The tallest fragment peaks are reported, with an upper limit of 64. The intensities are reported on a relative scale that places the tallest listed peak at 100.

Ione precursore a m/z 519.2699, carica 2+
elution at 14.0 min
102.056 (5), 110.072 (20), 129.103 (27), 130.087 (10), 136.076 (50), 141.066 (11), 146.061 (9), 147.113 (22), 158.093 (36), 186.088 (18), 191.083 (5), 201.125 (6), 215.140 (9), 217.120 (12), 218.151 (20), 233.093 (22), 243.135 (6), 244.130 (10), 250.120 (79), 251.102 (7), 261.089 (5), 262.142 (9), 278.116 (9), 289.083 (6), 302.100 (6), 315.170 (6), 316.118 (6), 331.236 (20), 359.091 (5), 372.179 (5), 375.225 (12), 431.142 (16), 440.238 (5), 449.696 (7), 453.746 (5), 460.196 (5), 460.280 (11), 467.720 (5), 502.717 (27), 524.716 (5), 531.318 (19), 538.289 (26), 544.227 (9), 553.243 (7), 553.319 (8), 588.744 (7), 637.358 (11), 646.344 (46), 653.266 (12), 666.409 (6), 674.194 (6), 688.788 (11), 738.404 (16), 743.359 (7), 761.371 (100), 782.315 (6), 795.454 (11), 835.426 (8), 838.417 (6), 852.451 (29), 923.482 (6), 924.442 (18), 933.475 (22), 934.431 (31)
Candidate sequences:
  NANTVYLDK	confident, 99%
Elemental formula: C45H72N12O16; Mass error: +6.1 ppm; Share of listed intensity explained: 30%; Bond coverage: 8 of 8; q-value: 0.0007; Source protein: Small ribosomal subunit protein uS8 (rpsH, A0A1M6G948); Observed mass: 1036.525 Da
Peak identities:
- 129.103: y1-H2O
- 130.087: y1-NH3
- 136.076: imm. Y
- 147.113: y1
- 158.093: a2
- 186.088: b2
- 244.130: y2-H2O
- 262.142: y2
- 315.170: internal NTV
- 375.225: y3
- 538.289: y4
- 637.358: y5
- 738.404: y6
- 835.426: y7-NH3
- 852.451: y7
- 923.482: y8
Probably mixed in: NYDDAELAK, charge 2, m/z 519.74; its peaks: y2 218.151, b2 278.116, y3 331.236, y4 460.280, y5 531.318, y6 646.344, y7 761.371

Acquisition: Sample: Desulfofundulus sp. TPOSR. Experimental condition: strain: TPOSR (DSM 110707); genome: GCF_011393055.1; material: cells; treatment: methanol (20 mM) as electron donor; time: mid-exponential phase. Protein digestion was performed with trypsin. Instrument: Orbitrap Exploris 480; fragmentation: HCD.